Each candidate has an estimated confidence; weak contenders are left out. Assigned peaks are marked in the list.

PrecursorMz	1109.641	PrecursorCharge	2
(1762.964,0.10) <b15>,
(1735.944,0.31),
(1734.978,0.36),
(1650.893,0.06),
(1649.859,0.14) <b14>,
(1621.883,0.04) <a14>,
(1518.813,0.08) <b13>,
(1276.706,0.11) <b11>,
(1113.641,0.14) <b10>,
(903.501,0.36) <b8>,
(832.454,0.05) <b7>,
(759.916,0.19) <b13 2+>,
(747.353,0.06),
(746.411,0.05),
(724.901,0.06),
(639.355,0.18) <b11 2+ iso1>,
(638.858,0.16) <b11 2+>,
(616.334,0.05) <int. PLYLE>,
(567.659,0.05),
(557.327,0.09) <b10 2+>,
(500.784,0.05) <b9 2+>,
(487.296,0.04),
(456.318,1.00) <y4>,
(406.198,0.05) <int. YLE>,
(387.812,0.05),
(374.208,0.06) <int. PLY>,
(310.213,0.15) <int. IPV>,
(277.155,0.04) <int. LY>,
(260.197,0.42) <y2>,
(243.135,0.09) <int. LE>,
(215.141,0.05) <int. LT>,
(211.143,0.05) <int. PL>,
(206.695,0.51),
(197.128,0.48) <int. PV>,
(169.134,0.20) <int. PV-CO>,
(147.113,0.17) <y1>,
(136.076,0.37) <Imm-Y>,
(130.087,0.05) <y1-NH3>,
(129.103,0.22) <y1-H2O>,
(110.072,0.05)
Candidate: IRNLTYAAPLYLEMIPVIK, probability 99%
Modified residues: none
Elemental formula: C105H172N24O26S
Bond coverage: 10 of 18
Taxon: Pyrococcus furiosus
Measured neutral mass: 2217.267 Da

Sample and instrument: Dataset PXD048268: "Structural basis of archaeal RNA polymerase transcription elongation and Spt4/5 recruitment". Sample source (organism): Pyrococcus furiosus. Sample conditions: material: His-tag affinity eluate from cell lysate; genotype: His-tagged rpoD (RNA polymerase subunit D); treatment: pulldown bait: His-tagged RNA polymerase; time: 12 hours growth; medium: half-strength SME with yeast extract, peptone, pyruvate; setting: 95 °C, anaerobic. The proteins were cleaved with trypsin. Instrument | Q Exactive HF.